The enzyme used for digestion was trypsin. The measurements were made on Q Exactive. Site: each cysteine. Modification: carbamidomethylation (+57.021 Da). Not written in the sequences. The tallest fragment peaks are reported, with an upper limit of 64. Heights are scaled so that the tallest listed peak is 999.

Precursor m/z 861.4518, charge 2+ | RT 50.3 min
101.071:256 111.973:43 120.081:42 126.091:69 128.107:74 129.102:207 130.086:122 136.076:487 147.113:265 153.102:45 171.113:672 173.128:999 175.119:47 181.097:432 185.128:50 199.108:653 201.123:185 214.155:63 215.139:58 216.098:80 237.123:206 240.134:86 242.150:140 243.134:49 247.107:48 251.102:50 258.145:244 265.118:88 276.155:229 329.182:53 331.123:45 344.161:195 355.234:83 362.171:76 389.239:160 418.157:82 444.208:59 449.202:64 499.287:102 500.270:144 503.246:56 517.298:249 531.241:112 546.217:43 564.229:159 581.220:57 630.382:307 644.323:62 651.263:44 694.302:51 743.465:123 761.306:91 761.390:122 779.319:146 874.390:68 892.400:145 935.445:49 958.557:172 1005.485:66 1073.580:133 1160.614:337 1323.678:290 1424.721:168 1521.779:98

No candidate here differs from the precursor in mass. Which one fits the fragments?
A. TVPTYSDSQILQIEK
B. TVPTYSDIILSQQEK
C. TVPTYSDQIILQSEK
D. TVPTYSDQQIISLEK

Answer: A
Matched b and y ions per candidate: 14 for A, 10 for B, 12 for C and 12 for D.

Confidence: confident
Peak annotations:
- 173.128: a2
- 171.113: int. PT-CO
- 199.108: int. PT
- 136.076: imm(Y)
- 181.097: int. PT-H2O
- 1160.614: y10
- 630.382: y5
- 1323.678: y11
- 147.113: y1
- 101.071: imm(Q)
- 517.298: y4
- 258.145: y2-H2O
- 276.155: y2
- 129.102: y1-H2O
- 237.123: int. TY-CO
- 344.161: int. PTY-H2O
- 201.123: b2
- 958.557: y8
- 1424.721: y12
- 389.239: y3
- 564.229: int. PTYSD
- 500.270: y4-NH3
- 242.150: int. QI
- 1073.580: y9
- 743.465: y6
- 130.086: y1-NH3
- 761.390: y13²⁺
- 499.287: y4-H2O
- 1521.779: y13
- 265.118: int. TY
- 355.234: int. QIL
- 418.157: int. SDSQ
- 216.098: int. SQ
- 362.171: int. PTY
- 449.202: int. PTYS
- 214.155: int. QI-CO
- 444.208: int. DSQI
- 215.139: int. IE-CO
- 329.182: int. SQI
- 251.102: int. YS
- 243.134: int. IE
- 247.107: int. TY-H2O
- 331.123: int. DSQ
- 651.263: int. PTYSDS